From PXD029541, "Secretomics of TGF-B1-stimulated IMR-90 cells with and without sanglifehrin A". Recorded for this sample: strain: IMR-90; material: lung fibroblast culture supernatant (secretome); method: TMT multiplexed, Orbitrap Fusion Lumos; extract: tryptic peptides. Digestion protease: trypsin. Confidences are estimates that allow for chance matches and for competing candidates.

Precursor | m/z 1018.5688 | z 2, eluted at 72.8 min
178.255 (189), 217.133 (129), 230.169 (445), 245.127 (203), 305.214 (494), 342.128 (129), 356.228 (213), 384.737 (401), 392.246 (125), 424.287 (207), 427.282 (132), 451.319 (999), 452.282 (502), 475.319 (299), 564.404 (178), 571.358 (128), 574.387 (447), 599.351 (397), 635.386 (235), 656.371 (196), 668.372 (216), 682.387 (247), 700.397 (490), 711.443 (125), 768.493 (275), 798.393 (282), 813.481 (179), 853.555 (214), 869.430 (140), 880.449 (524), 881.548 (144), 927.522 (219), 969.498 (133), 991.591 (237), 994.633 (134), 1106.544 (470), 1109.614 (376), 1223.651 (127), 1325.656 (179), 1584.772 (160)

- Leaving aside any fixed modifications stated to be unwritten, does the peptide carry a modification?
  Yes, this peptide has a TMTpro tag on the N-terminus and a TMTpro tag on K12.

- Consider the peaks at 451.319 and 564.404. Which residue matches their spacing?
  Observed 113.085, residue mass 113.084, matched to leucine or isoleucine (L/I).

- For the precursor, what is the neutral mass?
  2035.123 Da, obtained as 2 × (m/z − 1.00728).

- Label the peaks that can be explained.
  305.21  tag ion
342.13  internal PED
424.29  a1
451.32  y1
452.28  b1
564.40  y2
571.36  a2
599.35  b2
682.39  b3-18
700.40  b3
768.49  y4
813.48  b4
927.52  b5
1109.61  y7
1223.65  y8
1325.66  b9

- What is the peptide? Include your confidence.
  [+304.2071]-FFTINPEDGFIK[+304.2071]
ID confidence: 0.99

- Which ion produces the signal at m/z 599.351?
  m/z 599.351 = b2; the first 2 residues (FF), charge 1+.